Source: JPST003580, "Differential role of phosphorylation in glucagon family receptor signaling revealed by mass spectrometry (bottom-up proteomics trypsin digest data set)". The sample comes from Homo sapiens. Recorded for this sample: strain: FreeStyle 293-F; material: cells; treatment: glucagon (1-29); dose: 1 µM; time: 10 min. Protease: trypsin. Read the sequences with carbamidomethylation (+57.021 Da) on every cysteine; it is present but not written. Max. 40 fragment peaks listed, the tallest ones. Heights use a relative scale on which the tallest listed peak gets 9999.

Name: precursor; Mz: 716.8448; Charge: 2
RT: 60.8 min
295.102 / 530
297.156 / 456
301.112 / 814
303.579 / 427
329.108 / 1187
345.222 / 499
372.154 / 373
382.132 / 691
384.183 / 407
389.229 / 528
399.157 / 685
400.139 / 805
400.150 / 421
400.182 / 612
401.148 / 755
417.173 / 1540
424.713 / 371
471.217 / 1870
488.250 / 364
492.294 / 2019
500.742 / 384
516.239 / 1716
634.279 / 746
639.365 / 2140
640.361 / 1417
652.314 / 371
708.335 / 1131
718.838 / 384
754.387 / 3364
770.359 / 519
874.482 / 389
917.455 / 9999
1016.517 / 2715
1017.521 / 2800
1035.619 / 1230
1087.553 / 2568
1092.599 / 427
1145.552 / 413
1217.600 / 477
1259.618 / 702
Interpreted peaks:
329.108,b4-NH3+
345.222,y3+
399.157,b5-H2O+
400.150,b5-NH3+
417.173,b5+
492.294,y4+
516.239,b6+
639.365,y5+
708.335,parent-NH3++
754.387,y6+
917.455,y7+
1016.517,y8+
1017.521,y8+ M+1
1087.553,y9+
Top candidate: SSGNAVYDFFIGR
Probability correct: 99%
Modifications: none
Molecular formula: C65H93N17O20
Precursor mass error: -2.3 ppm
Share of listed intensity explained: 67%
Bonds covered: 7 of 12
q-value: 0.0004
Organism: Homo sapiens
Precursor neutral mass: 1431.675 Da
Residues the ladder does not order: S1-N4, I11-R13